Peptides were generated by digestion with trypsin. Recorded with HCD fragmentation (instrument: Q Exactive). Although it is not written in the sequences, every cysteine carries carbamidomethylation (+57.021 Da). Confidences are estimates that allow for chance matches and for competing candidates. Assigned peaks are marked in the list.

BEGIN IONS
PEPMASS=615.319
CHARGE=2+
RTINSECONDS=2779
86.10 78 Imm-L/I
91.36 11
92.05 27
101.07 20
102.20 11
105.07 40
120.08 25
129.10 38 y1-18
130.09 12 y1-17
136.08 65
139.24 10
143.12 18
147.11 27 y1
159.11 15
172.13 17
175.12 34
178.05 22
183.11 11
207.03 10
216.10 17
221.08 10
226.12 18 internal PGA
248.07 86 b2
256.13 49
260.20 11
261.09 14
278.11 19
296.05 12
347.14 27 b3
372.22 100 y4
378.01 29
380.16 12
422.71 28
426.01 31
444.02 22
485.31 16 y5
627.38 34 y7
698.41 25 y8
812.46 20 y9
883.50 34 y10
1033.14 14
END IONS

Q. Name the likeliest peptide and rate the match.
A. SCVANAAALPGAK
Chance of being right: 99%

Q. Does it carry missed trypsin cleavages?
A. No missed cleavages.

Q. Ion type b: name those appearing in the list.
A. b2 and b3.